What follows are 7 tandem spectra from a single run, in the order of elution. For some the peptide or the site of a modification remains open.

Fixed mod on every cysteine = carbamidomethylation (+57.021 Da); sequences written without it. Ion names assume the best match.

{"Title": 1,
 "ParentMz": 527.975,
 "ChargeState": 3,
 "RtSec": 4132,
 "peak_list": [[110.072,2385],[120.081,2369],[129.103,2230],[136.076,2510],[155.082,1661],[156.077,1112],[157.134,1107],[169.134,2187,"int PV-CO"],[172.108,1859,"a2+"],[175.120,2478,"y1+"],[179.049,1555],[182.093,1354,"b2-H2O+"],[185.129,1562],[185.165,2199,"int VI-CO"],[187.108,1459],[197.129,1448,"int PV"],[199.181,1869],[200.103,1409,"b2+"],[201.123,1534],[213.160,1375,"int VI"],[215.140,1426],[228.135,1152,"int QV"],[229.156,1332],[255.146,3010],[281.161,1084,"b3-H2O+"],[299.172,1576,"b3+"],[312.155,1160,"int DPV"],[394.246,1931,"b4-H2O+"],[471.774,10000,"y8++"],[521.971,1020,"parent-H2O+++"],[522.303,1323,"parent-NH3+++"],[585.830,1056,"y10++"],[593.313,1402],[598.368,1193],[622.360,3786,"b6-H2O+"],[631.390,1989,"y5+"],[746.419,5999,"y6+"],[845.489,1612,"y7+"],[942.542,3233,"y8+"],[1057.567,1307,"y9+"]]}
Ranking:
* QAVIIDPVDTQVKR (99%)
Theoretical neutral mass: 1580.8886 Da; Intensity explained: 64%; Bonds covered: 9 of 13; Protein: Persulfide dioxygenase ETHE1, mitochondrial (NEMVEDRAFT_v1g184895, A7S2J6); Protein's organism: Nematostella vectensis; Neutral mass: 1580.903 Da

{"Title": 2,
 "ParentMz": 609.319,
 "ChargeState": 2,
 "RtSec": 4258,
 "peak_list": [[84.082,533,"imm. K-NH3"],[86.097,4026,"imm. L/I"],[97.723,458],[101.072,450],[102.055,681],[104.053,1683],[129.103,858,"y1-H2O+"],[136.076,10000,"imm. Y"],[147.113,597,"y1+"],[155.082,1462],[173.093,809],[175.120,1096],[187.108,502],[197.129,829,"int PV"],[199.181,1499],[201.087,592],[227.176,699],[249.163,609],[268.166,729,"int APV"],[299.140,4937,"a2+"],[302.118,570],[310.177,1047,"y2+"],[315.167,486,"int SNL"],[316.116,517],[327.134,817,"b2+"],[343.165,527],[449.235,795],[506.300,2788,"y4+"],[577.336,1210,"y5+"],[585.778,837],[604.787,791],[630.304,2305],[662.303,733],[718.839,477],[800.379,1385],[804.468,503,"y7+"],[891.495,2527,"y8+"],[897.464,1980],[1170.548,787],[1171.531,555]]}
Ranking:
* YYSNLAPVYK (99%)
Theoretical neutral mass: 1216.6128 Da; Intensity explained: 58%; Bonds covered: 6 of 9; Protein: Failed axon connections homolog (NEMVEDRAFT_v1g98829, A7RZI7); Protein's organism: Nematostella vectensis; Neutral mass: 1216.623 Da

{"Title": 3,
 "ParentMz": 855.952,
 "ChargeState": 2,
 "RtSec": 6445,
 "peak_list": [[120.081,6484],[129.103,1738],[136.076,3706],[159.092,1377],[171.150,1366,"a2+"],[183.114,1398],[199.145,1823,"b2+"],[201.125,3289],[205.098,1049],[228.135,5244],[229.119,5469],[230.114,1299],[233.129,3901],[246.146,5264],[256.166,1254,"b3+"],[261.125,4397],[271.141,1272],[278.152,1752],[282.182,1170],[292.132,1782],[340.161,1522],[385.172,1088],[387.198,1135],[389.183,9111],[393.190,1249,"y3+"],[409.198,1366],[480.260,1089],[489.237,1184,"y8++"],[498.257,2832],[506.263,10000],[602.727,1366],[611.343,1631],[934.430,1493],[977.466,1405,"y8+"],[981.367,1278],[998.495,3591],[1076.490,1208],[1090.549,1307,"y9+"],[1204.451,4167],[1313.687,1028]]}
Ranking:
* VVGIDHIQELVDMSR (90%)
Theoretical neutral mass: 1709.8771 Da; Intensity explained: 9%; Bonds covered: 5 of 14; Protein: Protein-L-isoaspartate O-methyltransferase (NEMVEDRAFT_v1g136839, A7SXL3); Protein's organism: Nematostella vectensis; Neutral mass: 1709.889 Da

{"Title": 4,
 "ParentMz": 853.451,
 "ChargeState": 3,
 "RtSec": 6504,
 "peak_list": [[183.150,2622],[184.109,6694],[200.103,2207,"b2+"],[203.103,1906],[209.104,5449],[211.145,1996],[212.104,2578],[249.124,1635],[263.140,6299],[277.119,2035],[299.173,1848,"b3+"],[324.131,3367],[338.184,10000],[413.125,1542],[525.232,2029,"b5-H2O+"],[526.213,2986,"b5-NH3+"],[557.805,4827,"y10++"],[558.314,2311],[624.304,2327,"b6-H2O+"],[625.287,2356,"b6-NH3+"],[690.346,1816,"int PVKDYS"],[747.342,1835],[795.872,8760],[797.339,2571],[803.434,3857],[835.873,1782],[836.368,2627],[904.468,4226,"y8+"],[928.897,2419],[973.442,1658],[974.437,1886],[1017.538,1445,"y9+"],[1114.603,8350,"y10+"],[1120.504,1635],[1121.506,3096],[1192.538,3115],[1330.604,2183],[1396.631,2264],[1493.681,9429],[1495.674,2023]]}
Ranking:
* QAVEDVPVKDYSLPLSEAEVLEK (60%)
Neutral mass: 2557.331 Da

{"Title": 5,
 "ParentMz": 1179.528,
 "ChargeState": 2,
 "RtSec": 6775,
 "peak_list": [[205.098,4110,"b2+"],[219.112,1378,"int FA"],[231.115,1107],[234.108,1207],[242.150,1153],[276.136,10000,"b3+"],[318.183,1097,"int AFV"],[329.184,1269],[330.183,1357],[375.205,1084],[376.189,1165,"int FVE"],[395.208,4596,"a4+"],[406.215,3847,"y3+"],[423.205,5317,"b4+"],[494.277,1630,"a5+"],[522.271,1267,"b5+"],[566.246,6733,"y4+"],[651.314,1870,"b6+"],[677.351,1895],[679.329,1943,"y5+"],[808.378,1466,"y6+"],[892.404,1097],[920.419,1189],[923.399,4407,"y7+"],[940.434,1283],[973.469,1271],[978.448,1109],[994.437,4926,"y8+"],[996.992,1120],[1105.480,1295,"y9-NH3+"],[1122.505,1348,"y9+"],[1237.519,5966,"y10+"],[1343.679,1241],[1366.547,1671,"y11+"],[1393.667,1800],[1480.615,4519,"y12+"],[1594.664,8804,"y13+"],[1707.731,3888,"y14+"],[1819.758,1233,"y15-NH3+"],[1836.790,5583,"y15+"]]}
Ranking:
* GFAFVELNNEDQADELCCVK (99%)
Theoretical neutral mass: 2357.0304 Da; Intensity explained: 82%; Bonds covered: 16 of 19; Protein: RRM domain-containing protein (NEMVEDRAFT_v1g119483, A7SIF0); Protein's organism: Nematostella vectensis; Neutral mass: 2357.041 Da

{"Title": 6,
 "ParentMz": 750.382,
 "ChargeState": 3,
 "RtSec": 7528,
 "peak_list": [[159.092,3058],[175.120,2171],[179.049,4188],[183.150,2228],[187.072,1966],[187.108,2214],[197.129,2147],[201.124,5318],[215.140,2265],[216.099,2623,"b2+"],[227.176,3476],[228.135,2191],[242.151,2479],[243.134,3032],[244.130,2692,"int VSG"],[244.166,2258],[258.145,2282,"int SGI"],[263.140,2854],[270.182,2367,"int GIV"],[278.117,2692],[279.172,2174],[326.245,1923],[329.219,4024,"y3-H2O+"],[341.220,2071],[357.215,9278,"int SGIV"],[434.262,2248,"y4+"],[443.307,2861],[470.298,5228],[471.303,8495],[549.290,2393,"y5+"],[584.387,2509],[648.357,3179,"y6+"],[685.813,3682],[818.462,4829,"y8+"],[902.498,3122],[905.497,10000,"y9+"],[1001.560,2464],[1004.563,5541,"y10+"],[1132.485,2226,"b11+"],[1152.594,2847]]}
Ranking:
* NTIEQDASESGIVSGLVDSISK (90%)
Theoretical neutral mass: 2248.1071 Da; Intensity explained: 40%; Bonds covered: 8 of 21; Protein: Talin (NEMVEDRAFT_v1g159935, A7RL15); Protein's organism: Nematostella vectensis; Neutral mass: 2248.124 Da

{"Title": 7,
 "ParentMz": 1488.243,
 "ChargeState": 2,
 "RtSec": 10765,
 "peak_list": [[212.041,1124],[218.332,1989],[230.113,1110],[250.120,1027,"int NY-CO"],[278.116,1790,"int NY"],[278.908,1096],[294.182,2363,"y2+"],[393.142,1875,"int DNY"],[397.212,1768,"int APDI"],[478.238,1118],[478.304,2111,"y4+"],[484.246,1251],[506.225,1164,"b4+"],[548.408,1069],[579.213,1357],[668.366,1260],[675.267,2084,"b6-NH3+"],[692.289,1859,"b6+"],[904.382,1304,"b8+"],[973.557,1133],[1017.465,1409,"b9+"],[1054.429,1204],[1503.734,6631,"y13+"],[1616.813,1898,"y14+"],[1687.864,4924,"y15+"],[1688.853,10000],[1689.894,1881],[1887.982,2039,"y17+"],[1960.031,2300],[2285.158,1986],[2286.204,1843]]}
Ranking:
* LDNYDAPDIASIAIGSELYEEAFAIFK (90%)
Theoretical neutral mass: 2974.4488 Da; Intensity explained: 52%; Bonds covered: 10 of 26; Protein: Clathrin heavy chain (NEMVEDRAFT_v1g163153, A7RVC0); Protein's organism: Nematostella vectensis; Neutral mass: 2974.471 Da

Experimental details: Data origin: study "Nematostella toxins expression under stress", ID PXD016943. The sample material stems from Nematostella vectensis. Sample details: material: whole polyps (3 females pooled); strain: North Carolina population; treatment: control (20 °C, normal conditions). Cleavage enzyme: trypsin. Instrument used: Q Exactive. Fragmentation used: HCD.